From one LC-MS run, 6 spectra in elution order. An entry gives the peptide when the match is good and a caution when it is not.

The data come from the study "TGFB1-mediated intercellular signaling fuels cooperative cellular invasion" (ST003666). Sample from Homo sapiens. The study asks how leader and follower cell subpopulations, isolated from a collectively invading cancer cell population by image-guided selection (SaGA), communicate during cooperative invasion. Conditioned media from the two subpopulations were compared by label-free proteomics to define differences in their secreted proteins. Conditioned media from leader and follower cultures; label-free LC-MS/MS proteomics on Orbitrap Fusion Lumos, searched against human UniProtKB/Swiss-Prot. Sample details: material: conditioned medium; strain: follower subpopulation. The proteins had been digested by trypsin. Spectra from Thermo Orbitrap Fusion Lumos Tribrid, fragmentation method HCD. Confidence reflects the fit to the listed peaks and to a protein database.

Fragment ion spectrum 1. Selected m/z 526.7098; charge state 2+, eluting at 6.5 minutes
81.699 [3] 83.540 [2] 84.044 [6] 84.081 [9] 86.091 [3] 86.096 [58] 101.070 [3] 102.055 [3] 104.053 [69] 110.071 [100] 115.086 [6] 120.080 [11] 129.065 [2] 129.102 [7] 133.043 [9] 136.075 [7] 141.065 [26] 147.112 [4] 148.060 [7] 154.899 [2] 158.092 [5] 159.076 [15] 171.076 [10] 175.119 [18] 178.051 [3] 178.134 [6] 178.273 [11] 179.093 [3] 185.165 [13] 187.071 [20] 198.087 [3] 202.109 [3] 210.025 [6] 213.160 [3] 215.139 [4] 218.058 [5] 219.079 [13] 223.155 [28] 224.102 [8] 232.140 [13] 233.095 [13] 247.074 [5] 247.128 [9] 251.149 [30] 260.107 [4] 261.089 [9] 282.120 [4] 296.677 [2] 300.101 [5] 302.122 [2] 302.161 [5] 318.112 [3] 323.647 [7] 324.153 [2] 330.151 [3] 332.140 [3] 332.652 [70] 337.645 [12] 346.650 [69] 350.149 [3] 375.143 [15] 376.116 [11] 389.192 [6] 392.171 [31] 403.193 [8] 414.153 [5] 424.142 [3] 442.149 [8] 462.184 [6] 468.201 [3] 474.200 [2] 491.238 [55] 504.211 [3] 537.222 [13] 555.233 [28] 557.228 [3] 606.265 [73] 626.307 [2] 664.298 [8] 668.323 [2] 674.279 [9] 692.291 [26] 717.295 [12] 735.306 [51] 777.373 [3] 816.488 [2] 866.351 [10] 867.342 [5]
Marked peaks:
Imm-E-H2O 84.044
Imm-E 102.055
Imm-M 104.053
Imm-C(cam) 133.043
y1-NH3 158.092
a2 159.076
y1 175.119
b2 187.071
y2 232.140
b3-H2O 300.101
b3 318.112
y3-NH3 375.143
internal DME 376.116
y3 392.171
y4 491.238
y5 606.265
y6-H2O 717.295
y6 735.306
y7 866.351
Peptide: ADMEDVC[+57.0215]GR (99%)
Precursor error: -1.2 ppm

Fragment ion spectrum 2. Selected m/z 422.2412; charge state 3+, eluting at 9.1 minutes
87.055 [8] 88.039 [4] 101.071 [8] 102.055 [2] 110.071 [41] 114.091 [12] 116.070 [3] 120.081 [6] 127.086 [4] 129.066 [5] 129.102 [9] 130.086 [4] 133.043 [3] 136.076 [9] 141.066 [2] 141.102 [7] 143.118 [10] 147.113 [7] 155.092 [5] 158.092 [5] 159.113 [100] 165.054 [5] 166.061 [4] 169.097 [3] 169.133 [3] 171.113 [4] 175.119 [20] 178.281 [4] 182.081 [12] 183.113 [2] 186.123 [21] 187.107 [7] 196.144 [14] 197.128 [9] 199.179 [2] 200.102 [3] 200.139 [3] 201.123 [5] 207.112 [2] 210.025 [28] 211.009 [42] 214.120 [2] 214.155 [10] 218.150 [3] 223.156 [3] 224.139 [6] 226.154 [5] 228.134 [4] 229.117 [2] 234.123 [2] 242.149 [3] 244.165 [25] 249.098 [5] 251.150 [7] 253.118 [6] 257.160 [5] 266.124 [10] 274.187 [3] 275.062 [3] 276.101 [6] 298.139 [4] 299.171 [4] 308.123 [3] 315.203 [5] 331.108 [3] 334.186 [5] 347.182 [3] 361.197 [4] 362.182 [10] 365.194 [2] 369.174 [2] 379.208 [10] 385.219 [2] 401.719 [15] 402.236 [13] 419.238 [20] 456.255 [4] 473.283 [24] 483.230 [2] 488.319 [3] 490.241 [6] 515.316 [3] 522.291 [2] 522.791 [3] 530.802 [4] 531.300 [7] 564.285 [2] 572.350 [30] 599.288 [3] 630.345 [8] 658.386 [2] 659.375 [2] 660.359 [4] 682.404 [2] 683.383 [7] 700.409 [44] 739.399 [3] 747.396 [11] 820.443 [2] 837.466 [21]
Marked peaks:
Imm-Q 101.071
Imm-H 110.071
internal VA-CO 143.118
y1-NH3 158.092
a2 159.113
b2-H2O 169.097
internal VA 171.113
y1 175.119
b2 187.107
internal AQ 200.102
internal VQ-CO 200.139
internal QI-CO 214.155
internal IH-CO 223.156
internal VQ 228.134
internal QI 242.149
internal IH 251.150
y2-NH3 257.160
internal HQ 266.124
y2 274.187
b3-NH3 298.139
internal QVA 299.171
internal HQV 365.194
internal QIH 379.208
y3-NH3 385.219
y7 2+ 419.238
y4-NH3 456.255
y4 473.283
y9-NH3 2+ 531.300
y5 572.350
y6-NH3 683.383
y6 700.409
y7-NH3 820.443
y7 837.466
Peptide: SVQIHQVAQVR (99%)
Precursor error: -2.4 ppm

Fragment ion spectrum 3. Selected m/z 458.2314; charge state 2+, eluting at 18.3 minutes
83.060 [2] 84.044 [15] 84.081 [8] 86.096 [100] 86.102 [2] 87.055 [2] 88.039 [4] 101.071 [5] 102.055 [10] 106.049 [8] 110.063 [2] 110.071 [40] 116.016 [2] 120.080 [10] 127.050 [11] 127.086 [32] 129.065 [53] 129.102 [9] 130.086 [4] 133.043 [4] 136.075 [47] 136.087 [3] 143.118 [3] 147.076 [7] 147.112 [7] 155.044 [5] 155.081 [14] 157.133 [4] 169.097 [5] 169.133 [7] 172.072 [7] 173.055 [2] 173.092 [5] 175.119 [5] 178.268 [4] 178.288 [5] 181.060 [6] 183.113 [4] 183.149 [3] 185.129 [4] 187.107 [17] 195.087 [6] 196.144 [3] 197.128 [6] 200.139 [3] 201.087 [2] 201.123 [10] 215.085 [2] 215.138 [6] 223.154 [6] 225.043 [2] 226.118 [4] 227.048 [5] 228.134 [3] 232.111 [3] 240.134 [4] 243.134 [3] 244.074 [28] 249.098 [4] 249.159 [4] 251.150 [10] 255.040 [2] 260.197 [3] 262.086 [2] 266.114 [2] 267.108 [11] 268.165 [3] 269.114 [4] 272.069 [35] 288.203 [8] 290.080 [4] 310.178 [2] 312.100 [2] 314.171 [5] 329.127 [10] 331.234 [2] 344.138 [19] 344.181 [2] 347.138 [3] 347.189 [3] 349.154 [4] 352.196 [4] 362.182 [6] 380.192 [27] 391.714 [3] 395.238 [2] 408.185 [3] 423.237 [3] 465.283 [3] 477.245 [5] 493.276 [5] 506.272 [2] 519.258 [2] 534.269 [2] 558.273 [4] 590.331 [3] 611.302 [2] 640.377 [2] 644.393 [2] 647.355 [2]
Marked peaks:
Imm-E-H2O 84.044
Imm-L/I 86.096
y1-H2O 88.039
Imm-E 102.055
y1 106.049
Imm-H 110.071
a2 127.086
Imm-Y 136.075
b2 155.081
b3 268.165
y2 269.114
internal LEH-H2O 362.182
internal LEH 380.192
internal PLEH 477.245
internal LEHL 493.276
a5 506.272
y4 519.258
b5 534.269
internal PLEHL 590.331
b6 647.355
Peptide: GPLEHLYS (40%)

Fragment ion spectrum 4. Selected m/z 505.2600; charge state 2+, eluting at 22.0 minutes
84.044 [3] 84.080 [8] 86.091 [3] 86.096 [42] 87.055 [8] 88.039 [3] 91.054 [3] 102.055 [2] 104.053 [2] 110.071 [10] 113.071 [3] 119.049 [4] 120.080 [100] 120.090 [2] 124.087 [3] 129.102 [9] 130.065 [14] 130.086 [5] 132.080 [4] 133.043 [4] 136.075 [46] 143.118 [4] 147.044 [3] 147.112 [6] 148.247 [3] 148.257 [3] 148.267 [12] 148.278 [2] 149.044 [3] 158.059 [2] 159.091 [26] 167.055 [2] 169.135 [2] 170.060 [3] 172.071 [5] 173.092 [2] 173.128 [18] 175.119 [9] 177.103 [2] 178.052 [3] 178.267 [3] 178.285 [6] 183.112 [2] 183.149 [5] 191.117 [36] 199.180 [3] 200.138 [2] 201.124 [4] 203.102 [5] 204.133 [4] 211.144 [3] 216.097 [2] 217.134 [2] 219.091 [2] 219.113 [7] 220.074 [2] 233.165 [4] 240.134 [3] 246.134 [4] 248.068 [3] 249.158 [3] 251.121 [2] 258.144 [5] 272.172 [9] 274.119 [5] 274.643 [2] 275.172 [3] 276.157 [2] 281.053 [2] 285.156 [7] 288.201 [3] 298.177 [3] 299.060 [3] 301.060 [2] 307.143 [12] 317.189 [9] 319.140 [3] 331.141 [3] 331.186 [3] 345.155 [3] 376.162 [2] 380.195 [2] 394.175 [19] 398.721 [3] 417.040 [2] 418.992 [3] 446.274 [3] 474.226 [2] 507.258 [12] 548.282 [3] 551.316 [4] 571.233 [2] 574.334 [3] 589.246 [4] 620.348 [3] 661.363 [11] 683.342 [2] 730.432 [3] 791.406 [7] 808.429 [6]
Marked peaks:
Imm-K-NH3 84.080
Imm-L/I 86.096
Imm-N 87.055
Imm-F 120.080
y1-H2O 129.102
y1-NH3 130.086
Imm-C(cam) 133.043
y1 147.112
a2 191.117
b2 219.113
internal GNI 285.156
y2 307.143
internal FGN 319.140
y3-H2O 376.162
y3 394.175
y4 507.258
y5 620.348
y7 791.406
Peptide: AFGNILSC[+57.0215]K (85%)
Precursor error: -0.8 ppm

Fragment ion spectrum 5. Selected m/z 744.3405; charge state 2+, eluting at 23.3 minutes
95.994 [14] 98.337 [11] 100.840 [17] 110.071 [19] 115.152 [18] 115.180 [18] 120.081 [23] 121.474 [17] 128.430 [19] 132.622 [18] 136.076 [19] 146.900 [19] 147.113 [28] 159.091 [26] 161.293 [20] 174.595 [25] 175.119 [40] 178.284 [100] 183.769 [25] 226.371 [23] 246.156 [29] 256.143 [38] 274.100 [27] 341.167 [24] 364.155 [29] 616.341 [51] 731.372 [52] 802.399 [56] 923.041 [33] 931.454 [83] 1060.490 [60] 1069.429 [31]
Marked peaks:
Imm-W 159.091
y1 175.119
y2 246.156
y6 616.341
y7 731.372
y8 802.399
y9 931.454
y10 1060.490
Peptide: SGPWEEADAEAVAR (99%)
Precursor error: -1.6 ppm

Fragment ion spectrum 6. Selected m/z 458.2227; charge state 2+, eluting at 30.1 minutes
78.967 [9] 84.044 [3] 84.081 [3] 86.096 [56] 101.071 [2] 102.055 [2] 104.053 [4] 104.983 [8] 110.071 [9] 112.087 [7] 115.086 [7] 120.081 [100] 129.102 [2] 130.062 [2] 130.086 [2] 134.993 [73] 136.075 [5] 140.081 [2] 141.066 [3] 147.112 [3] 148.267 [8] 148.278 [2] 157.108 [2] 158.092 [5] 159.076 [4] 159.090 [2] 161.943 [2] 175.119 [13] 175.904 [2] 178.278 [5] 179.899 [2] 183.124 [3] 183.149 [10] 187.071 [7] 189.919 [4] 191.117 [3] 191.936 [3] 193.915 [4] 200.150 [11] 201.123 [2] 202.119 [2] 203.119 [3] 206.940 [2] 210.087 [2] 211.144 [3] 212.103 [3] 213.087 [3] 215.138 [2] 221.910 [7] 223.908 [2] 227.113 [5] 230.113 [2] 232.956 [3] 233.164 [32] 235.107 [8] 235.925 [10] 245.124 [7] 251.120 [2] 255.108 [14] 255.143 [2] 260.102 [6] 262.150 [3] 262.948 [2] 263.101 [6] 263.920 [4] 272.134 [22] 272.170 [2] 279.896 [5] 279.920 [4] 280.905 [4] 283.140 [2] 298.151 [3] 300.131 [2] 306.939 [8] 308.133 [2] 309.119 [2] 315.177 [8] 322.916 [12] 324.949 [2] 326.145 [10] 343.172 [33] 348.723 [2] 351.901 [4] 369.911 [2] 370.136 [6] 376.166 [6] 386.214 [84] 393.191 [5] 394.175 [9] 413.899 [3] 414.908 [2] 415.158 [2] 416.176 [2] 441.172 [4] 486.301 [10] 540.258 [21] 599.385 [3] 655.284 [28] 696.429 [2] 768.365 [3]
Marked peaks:
Imm-L/I 86.096
Imm-M 104.053
Imm-R-NH3 112.087
Imm-F 120.081
y1-H2O 157.108
y1-NH3 158.092
y1 175.119
a2 233.164
y2-NH3 245.124
y2 262.150
y3-NH3 376.166
y3 393.191
y4 540.258
y5 655.284
y6 768.365
Peptide: FIDFMSR (95%)
Precursor error: -1.3 ppm